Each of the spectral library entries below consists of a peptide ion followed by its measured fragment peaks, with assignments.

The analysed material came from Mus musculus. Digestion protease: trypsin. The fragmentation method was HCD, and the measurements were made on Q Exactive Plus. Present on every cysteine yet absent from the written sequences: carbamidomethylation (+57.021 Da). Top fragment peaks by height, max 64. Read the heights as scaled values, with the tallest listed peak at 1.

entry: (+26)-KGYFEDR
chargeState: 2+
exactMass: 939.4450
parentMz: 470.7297
mz_values: [84.0812, 175.1187, 462.2158, 786.3387, 86.0969, 70.0657, 129.1021, 155.1177, 290.1454, 110.0966, 173.1281, 110.0715, 72.0814, 729.3187, 812.3564, 566.2563, 120.0808, 136.0756, 201.1227, 127.1228, 147.1124, 740.4776, 102.0552, 84.0448, 195.1126, 112.0868, 244.1646, 167.1181, 641.4081, 177.1022, 251.1485, 158.0921, 97.4446, 634.2854, 513.3484, 130.0862, 212.1385, 358.1758, 735.4219, 505.2438, 295.0932, 166.0610, 258.1440, 226.1545, 749.3108, 272.1711, 101.0711, 766.3333, 101.1076, 240.1333, 400.2655, 228.1335, 167.0814, 234.1239, 204.1346, 691.3420, 273.1183, 138.0910, 88.0395, 191.1177, 598.3662, 370.7425, 227.1021, 419.1882]
intensity_values: [1.00, 0.68, 0.54, 0.51, 0.42, 0.37, 0.37, 0.37, 0.35, 0.33, 0.26, 0.25, 0.24, 0.23, 0.21, 0.21, 0.19, 0.18, 0.18, 0.16, 0.15, 0.14, 0.12, 0.12, 0.12, 0.11, 0.11, 0.10, 0.10, 0.10, 0.09, 0.09, 0.08, 0.08, 0.08, 0.08, 0.08, 0.07, 0.07, 0.07, 0.07, 0.07, 0.07, 0.07, 0.06, 0.06, 0.06, 0.06, 0.06, 0.06, 0.06, 0.06, 0.06, 0.05, 0.05, 0.05, 0.05, 0.05, 0.05, 0.05, 0.04, 0.04, 0.03, 0.03]
ion: ["imm K-NH3", "y1+", "precursor-NH3++", "y6+", null, null, null, "b1+", "y2+", null, null, null, null, "y5+", null, "y4+", "imm F", "imm Y", null, "a1+", null, null, "imm E", "imm E-H2O", "b2-NH3+", "imm R-NH3", null, null, null, null, null, "y1-NH3+", null, "b5-NH3+", null, null, "b2+", "b3-NH3+", null, "b4-NH3+", null, null, null, null, "b6-NH3+", null, null, "b6+", "imm K", null, null, null, null, null, null, null, "y2-NH3+", null, "imm D", null, null, null, null, "y3+"]
Confidence in the match: 0.90